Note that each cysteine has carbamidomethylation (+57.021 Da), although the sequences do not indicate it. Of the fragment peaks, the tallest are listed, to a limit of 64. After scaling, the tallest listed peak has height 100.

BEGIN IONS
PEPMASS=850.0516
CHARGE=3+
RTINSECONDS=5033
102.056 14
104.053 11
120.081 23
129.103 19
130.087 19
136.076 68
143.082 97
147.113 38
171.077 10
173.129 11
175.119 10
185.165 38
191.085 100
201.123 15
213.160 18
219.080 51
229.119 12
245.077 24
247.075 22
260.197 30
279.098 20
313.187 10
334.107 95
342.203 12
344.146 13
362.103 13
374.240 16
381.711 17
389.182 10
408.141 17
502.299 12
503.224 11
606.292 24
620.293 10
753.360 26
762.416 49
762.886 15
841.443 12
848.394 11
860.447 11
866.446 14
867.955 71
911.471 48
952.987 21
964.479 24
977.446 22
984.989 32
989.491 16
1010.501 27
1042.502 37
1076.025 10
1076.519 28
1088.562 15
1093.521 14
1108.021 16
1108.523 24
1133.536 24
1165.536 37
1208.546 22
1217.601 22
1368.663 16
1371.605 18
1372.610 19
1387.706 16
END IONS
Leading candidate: SMDMDM(+15.99)SPLRPQNYLFGCELK
ID confidence: confident
Chemical formula: C108H170N28O35S4; Monoisotopic mass: 2547.1266 Da; Mass error: +2.5 ppm; Backbone bonds with an ion: 13 of 20; Protein match: Nucleophosmin (NPM1, P06748); Species: Homo sapiens; Precursor neutral mass: 2547.133 Da; Order not fixed by the main ion series: S1-M2, P8-L9, P11-Y14, G17-E19
Peaks accounted for: a2 191.085 | b3 334.107 | y14(2+) 867.955 | immonium Y 136.076 | b2 219.080 | y15(2+) 911.471 | y1 147.113 | y17(2+) 1042.502 | y19(2+) 1165.536 | y16(2+) 984.989 | y2 260.197 | y17-CH4SO(2+) 1010.501 | y6 753.360 | y18(2+) iso1 1108.523 | y5 606.292 | y19-CH4SO(2+) 1133.536 | immonium F 120.081 | internal-MD 247.075 | y16-CH4SO(2+) 952.987 | y1-NH3 130.087 | y1-H2O 129.103 | y18(2+) 1108.021 | y11 1368.663 | y12(2+) 762.886 | immonium E 102.056 | y7 866.446 | internal-DMD 362.103 | internal-PQNY 503.224 | immonium M 104.053 | y18-CH4SO(2+) 1076.025
Probable co-eluting peptide: LVEYDIDEVVYDEDSPYQNIK, 3+, precursor 849.40. Ions: b2 213.160 | b3 342.203 | y3 374.240 | y4 502.299 | b5 620.293 | y6 762.416 | y8 964.479 | b8 977.446 | b9 1076.519 | y9 1093.521 | y10 1208.546 | y11 1371.605

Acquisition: The sample was taken from Homo sapiens. Sample details: material: bladder tissue; method: LC-MS/MS, Q Exactive HF. Peptides were fragmented with HCD.